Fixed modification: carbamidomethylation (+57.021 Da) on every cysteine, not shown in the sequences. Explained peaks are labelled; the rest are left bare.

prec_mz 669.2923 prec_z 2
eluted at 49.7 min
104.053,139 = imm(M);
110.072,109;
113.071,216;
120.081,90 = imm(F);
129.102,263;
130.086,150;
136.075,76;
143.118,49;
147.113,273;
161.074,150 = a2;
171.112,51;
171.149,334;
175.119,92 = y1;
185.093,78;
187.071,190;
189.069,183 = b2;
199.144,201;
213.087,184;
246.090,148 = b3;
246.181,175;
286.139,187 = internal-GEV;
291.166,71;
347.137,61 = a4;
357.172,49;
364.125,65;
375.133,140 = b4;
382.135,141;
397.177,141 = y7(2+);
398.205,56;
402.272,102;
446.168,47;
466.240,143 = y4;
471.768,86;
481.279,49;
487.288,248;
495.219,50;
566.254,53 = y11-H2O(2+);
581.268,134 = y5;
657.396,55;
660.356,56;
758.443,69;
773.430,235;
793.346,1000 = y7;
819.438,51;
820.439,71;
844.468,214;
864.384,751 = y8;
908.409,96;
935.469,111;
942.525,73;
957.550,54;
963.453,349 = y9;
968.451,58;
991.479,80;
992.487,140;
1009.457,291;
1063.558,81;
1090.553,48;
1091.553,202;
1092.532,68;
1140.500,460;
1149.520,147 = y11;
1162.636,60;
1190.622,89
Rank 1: GMGEVAPDDFSGR (high, 99%)
PTMs: none | Molecular formula: C55H84N16O21S | Theoretical neutral mass: 1336.5718 Da | Mass error: -1.3 ppm | Intensity explained: 40% | Bond coverage: 8 of 12 | Residues the ladder does not order: G1-M2, P7-D8, F10-G12
Likely also present: RYSALIDDGVVK (2+, m/z 668.37): y1 147.11, y2 246.18, y4 402.27, b7 819.44, b9 991.48, b10 1090.55

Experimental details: Sample organism: Methylocystis hydrogenophila. Conditions of this sample: strain: SC2; material: cells. Proteins were cut into peptides with trypsin. Instrument = Q Exactive.